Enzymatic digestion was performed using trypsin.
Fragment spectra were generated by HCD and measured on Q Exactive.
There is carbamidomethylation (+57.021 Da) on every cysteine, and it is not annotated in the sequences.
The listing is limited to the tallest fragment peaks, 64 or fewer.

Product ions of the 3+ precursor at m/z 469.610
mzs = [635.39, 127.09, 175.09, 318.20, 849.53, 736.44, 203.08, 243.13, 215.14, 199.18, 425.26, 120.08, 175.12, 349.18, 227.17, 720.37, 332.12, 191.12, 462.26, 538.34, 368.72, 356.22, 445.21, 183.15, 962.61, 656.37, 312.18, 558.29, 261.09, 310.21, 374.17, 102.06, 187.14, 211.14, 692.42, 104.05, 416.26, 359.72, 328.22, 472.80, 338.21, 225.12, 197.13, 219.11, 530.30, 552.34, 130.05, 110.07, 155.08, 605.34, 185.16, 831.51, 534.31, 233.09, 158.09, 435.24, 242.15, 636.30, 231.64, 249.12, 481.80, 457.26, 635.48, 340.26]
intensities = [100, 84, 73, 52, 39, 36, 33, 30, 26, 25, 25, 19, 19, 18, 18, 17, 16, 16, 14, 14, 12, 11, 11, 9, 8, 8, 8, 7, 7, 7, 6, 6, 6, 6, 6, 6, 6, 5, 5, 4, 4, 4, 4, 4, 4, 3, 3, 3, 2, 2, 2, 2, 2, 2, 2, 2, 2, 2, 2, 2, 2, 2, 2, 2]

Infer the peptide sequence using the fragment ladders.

From precursor m/z 469.610 and charge 3+, the neutral mass comes to 1405.808 Da.

y series, C-terminal end first, starting from the mass of water plus a proton (19.018):
y1 175.12: +156.10 = R
y2 312.18: +137.06 = H
y3 425.26: +113.08 = L/I
y4 538.34: +113.08 = L/I
y5 635.39: +97.05 = P
y6 736.44: +101.05 = T
y7 849.53: +113.09 = L/I
y8 962.61: +113.08 = L/I
How far from the last y ion to MH+? 444.21 = residues left unassigned

b series, read from the N-terminus, beginning at a proton (1.007):
b2 203.08: +202.07 = a gap that fits A + M, or D + S (order open)
b3 332.12: +129.04 = E
b4 445.21: +113.09 = L/I
b5 558.29: +113.08 = L/I

What the steps support is <gap 202.07>ELLLTPLLHR; they leave the rest open. L stands for leucine or isoleucine, which have the same mass.

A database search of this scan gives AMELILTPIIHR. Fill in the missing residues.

Gap 202.07 -> AM (202.078)
The peptide's calculated mass is 1405.812 Da.

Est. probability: 99%
What each peak is:
- imm(E), 102.06
- imm(M), 104.05
- imm(H), 110.07
- y1-NH3, 158.09
- a2, 175.09
- y1, 175.12
- int. PI-CO, 183.15
- int. LT-CO, 187.14
- int. LT-H2O, 197.13
- int. LI-CO, 199.18
- b2, 203.08
- int. PI, 211.14
- int. LT, 215.14
- int. EL-H2O, 225.12
- int. LI, 227.17
- int. ME-CO, 233.09
- int. EL, 243.13
- int. ME, 261.09
- int. ILT-H2O, 310.21
- y2, 312.18
- y5 2+, 318.20
- int. ILT, 328.22
- b3, 332.12
- int. ELI-H2O, 338.21
- int. LIL, 340.26
- int. ELI, 356.22
- y6-H2O 2+, 359.72
- y6 2+, 368.72
- int. MEL, 374.17
- y7-H2O 2+, 416.26
- y3, 425.26
- b4, 445.21
- y8-H2O 2+, 472.80
- y8 2+, 481.80
- a5, 530.30
- y4, 538.34
- b5, 558.29
- y5, 635.39
- y6, 736.44
- y7-H2O, 831.51
- y7, 849.53
- y8, 962.61